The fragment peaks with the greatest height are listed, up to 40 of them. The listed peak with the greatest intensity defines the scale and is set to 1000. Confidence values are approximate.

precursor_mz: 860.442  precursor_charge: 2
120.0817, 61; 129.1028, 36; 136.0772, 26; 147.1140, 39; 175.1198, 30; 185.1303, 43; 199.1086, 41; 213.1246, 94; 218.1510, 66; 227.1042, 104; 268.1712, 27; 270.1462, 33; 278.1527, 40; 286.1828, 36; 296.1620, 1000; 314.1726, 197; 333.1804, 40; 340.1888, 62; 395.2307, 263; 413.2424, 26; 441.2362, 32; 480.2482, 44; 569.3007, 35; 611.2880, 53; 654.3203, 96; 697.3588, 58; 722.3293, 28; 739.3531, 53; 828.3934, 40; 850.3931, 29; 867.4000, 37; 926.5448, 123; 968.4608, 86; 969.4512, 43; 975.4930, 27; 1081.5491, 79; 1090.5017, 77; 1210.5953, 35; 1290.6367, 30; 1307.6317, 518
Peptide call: [+27.9949]-ALTVPELTQQMFDAK
Est. probability: 85%
Chemical formula: C76H122N18O25S | Theoretical neutral mass: 1718.8549 Da | Share of listed intensity explained: 88% | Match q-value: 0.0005
Annotation:
120.0817, 61 = F immonium; 129.1028, 36 = y(1)-H2O; 136.0772, 26 = ?; 147.1140, 39 = y(1); 175.1198, 30 = ?; 185.1303, 43 = a(2); 199.1086, 41 = int(PE-CO); 213.1246, 94 = b(2); 218.1510, 66 = y(2); 227.1042, 104 = int(PE); 268.1712, 27 = ?; 270.1462, 33 = ?; 278.1527, 40 = ?; 286.1828, 36 = a(3); 296.1620, 1000 = b(3)-H2O; 314.1726, 197 = b(3); 333.1804, 40 = y(3); 340.1888, 62 = int(PEL); 395.2307, 263 = b(4)-H2O; 413.2424, 26 = b(4); 441.2362, 32 = int(PELT); 480.2482, 44 = y(4); 569.3007, 35 = int(PELTQ); 611.2880, 53 = y(5); 654.3203, 96 = y(11) 2+; 697.3588, 58 = int(PELTQQ); 722.3293, 28 = y(6)-NH3; 739.3531, 53 = y(6); 828.3934, 40 = ?; 850.3931, 29 = y(7)-NH3; 867.4000, 37 = y(7); 926.5448, 123 = ?; 968.4608, 86 = y(8); 969.4512, 43 = ?; 975.4930, 27 = ?; 1081.5491, 79 = y(9); 1090.5017, 77 = ?; 1210.5953, 35 = y(10); 1290.6367, 30 = y(11)-NH3; 1307.6317, 518 = y(11)

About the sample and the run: The sample was obtained from Homo sapiens. Recorded for this sample: material: kidney biopsy, formalin-fixed paraffin-embedded; clinical group: focal segmental glomerulosclerosis (children). Digestion enzyme: trypsin. Recorded with HCD fragmentation (instrument: Q Exactive HF).